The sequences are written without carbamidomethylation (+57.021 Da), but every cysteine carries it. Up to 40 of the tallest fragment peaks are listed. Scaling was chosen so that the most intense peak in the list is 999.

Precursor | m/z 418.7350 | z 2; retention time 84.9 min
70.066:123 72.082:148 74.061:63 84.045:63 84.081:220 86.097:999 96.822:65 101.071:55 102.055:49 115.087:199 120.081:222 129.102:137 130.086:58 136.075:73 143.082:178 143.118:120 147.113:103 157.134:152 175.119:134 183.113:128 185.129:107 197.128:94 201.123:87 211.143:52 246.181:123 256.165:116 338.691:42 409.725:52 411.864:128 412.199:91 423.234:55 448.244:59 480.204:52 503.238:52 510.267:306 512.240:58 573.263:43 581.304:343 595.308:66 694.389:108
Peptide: AALASFTR
ID confidence: firm, 99%
PTMs: none | Elemental formula: C37H61N11O11 | Theoretical neutral mass: 835.4552 Da | Error: +0.3 ppm | Share of listed intensity explained: 58% | Bond coverage: 5 of 7 | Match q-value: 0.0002 | Observed mass: 835.455 Da
Matched peaks:
T immonium: 74.061
L/I immonium: 86.097
a(2): 115.087
F immonium: 120.081
b(2): 143.082
int AL-CO: 157.134
y(1): 175.119
int AL: 185.129
b(3): 256.165
y(6)-H2O^2: 338.691
prec-H2O^2: 409.725
y(3): 423.234
y(4): 510.267
y(5): 581.304
y(6): 694.389

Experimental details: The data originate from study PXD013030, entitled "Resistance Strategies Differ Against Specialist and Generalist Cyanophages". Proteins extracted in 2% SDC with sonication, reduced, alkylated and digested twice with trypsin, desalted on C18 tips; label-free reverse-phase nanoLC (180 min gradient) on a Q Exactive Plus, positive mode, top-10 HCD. The sample: organism: Synechococcus; treatment: uninfected. The protease used was trypsin. Precursor fragmentation: HCD.